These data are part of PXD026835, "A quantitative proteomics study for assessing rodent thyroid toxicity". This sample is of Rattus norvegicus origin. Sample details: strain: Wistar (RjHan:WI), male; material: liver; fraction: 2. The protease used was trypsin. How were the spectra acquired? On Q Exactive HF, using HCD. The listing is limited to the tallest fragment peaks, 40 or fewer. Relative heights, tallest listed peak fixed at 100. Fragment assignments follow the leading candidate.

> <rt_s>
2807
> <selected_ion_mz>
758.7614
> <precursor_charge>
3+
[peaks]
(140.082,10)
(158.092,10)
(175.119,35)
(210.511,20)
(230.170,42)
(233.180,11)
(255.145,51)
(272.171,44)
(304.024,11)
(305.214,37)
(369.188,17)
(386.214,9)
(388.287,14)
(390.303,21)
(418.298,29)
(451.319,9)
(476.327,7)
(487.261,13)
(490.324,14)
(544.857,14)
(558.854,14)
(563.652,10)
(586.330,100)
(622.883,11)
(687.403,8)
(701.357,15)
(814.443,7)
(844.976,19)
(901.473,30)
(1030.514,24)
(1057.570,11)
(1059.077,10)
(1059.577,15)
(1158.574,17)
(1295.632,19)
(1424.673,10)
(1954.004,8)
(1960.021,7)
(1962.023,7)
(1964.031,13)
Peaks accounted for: y5 (586.330), y2-NH3 (255.145), y2 (272.171), tag ion (305.214), y1 (175.119), y8 (901.473), b1 (418.298), y9 (1030.514), a1 (390.303), y11 (1295.632), b9++ (844.976), y3-NH3 (369.188), y10 (1158.574), y6 (701.357), b4++ (558.854), b3++ (490.324), y4 (487.261), b5++ (622.883), y1-NH3 (158.092), y12 (1424.673), y3 (386.214), b6++ (687.403), y7 (814.443)
Best candidate: [TMTpro]-IK[TMTpro]EHQESLDVTNPR
Certainty: high
Modified residues: a TMTpro tag on the N-terminus and a TMTpro tag on K2
Chemical formula: C86[13C]14H166N24[15N]4O31
Calculated mass: 2273.2625 Da
Precursor mass error: -0.1 ppm
Explained intensity: 71%
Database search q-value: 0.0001
Measured neutral mass: 2273.262 Da
Order taken from the database: none